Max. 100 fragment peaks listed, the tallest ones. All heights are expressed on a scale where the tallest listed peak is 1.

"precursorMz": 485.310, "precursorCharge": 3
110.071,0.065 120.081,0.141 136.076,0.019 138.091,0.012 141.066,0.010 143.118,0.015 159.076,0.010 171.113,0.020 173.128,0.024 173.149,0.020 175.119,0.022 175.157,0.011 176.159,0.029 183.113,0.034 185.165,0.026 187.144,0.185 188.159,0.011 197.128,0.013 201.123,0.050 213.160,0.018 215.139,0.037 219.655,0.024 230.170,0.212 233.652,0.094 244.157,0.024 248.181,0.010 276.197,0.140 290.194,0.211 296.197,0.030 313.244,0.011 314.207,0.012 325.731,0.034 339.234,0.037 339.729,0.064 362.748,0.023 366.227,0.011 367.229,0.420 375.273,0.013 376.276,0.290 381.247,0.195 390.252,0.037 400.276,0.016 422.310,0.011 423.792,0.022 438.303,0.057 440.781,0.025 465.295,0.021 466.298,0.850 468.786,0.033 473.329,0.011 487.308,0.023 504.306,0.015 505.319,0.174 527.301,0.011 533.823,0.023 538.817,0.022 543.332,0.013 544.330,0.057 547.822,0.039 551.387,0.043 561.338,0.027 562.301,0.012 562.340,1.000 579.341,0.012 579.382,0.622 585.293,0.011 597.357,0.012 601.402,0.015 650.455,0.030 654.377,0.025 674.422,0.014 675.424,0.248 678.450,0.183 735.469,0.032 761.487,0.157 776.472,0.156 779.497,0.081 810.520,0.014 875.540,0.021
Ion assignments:
ion	m/z
y(1) +K(tmt)	376.28
y(2) +E	505.32
y(3) +G	562.34
y(4) +L	675.42
y(5) +T	776.47
y(6) +V	875.54
b(1) +(tmt)-H	367.23
b(2) +V	466.30
b(2)++	233.65
b(3) +L	579.38
b(3)++	290.19
b(4) +V	678.45
b(4)++	339.73
b(5) +T	779.50
b(5)++	390.25
y(2)-H2O	487.31
y(2)-H2O++	244.16
y(3)-H2O	544.33
b(5)-H2O	761.49
b(5)-H2O++	381.25
a(1)	339.23
a(2)	438.30
a(3)	551.39
a(4)	650.46
int(LG-CO)	143.12
int(LG)	171.11
int(VT-CO)	173.13
int(VT-H2O)	183.11
int(VL-CO)	185.17
int(TL-CO)	187.14
int(TL-H2O)	197.13
int(VT)	201.12
int(VL)	213.16
int(TL)	215.14
int(LVT-H2O)	296.20
int(LVT)	314.21
imm H	110.07
cleaved tag	230.17
Proposed sequence: (tmt)-HVLVTLGEK(tmt) 99%
Observed mass: 1452.908 Da

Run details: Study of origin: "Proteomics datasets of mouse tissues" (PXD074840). The sample under study is from Mus musculus. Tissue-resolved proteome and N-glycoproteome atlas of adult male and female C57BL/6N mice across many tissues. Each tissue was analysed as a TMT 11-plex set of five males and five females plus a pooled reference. Protease used: trypsin. Mass spectrometer: Orbitrap Exploris 240. Fragmentation method: HCD.